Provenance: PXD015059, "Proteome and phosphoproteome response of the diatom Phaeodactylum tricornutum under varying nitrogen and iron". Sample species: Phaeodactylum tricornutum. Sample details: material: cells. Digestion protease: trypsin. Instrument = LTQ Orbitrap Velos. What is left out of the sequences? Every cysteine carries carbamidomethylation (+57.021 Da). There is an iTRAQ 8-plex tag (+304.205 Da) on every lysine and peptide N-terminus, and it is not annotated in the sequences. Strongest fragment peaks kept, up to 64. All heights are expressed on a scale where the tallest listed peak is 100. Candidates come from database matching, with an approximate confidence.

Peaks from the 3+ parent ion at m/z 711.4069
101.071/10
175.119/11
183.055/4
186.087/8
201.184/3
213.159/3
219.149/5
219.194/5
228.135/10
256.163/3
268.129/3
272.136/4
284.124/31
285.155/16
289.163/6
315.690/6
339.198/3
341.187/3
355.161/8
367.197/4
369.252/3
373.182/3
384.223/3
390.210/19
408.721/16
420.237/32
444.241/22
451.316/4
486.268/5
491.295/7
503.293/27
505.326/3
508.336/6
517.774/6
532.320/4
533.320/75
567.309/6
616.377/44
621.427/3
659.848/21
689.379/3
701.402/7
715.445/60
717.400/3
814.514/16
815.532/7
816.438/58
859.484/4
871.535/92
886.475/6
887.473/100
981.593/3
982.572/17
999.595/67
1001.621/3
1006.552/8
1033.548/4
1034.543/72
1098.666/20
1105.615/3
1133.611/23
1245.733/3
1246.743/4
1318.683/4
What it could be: {"DIPADAFVQGVVILTNR": "very strong, 99%"}
Modifications: only the fixed ones; Elemental formula: C89[13C]7H158N25[15N]O28; Calculated monoisotopic mass: 2131.1944 Da; Explained intensity: 85%; Protein: DUF1092 family protein (PTTT1_LOCUS55664, A0A8J9T8K6); Species: Phaeodactylum tricornutum
Fragment ions: 101.07 imm(Q); 175.12 y1; 186.09 int(QG); 213.16 int(VI); 228.14 int(VQ); 256.16 int(GVV); 272.14 y2-NH3; 284.12 int(PAD); 285.16 int(VQG); 289.16 y2; 355.16 int(PADA); 369.25 int(GVVI); 373.18 y3-NH3; 384.22 int(VQGV); 390.21 y3; 420.24 b1; 486.27 y4-NH3; 491.30 y9-H2O²⁺; 503.29 y4; 505.33 a2; 533.32 b2; 616.38 y5; 715.45 y6; 814.51 y7; 816.44 b5; 859.48 a6; 871.54 y8; 887.47 b6; 981.59 y9-H2O; 982.57 y9-NH3; 999.60 y9; 1006.55 a7; 1034.54 b7; 1098.67 y10; 1105.62 a8; 1133.61 b8; 1245.73 y11; 1246.74 y11 13C; 1318.68 b10